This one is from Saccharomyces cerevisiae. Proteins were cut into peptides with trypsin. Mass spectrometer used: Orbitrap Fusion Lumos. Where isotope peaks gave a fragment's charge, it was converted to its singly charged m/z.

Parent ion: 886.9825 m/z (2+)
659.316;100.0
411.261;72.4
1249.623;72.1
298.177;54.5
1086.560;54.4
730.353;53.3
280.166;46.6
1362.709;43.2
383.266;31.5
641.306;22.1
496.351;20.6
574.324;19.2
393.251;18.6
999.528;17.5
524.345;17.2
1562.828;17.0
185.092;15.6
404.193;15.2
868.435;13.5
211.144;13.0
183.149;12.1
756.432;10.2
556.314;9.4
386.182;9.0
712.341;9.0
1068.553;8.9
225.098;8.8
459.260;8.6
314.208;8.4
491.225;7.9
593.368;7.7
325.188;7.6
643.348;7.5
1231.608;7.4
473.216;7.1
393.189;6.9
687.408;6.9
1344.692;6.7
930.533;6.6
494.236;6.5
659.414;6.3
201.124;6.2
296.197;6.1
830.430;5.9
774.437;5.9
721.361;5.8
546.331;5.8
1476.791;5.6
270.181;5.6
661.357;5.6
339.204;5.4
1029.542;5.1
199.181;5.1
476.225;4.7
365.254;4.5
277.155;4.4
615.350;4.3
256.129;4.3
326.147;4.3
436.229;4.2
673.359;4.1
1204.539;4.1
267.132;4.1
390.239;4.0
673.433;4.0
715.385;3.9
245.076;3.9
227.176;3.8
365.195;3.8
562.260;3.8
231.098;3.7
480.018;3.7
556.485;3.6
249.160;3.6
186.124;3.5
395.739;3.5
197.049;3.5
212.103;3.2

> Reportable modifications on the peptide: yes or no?
None.

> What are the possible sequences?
{"IPSILYSLGVAPASHTF": "99%"}

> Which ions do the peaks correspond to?
267.132 y2, 404.193 y3, 491.225 y4, 562.260 y5, 659.316 y6, 730.353 y7, 999.528 y10, 1086.560 y11, 1249.623 y12, 1362.709 y13, 1562.828 y15, 211.144 b2, 298.177 b3, 411.261 b4, 524.345 b5, 687.408 b6, 774.437 b7, 386.182 y3-18, 473.216 y4-18, 641.306 y6-18, 712.341 y7-18, 868.435 y9-18, 1068.553 y11-18, 1231.608 y12-18, 1344.692 y13-18, 280.166 b3-18, 393.251 b4-18, 756.432 b7-18, 183.149 a2, 270.181 a3, 383.266 a4, 496.351 a5, 659.414 a6, 185.092 internal PS, 199.181 internal IL-28, 201.124 internal SI, 225.098 internal SH, 227.176 internal IL, 249.160 internal LY-28, 256.129 internal PAS, 277.155 internal LY, 296.197 internal SIL-18, 314.208 internal SIL, 325.188 internal GVAP, 326.147 internal SHT, 339.204 internal VAPA, 390.239 internal ILY, 393.189 internal PASH, 494.236 internal PASHT, 574.324 internal PSILY, 661.357 internal PSILYS

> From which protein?
DNA-directed RNA polymerase I subunit RPA135 (RPA135, P22138), residues 561 to 577.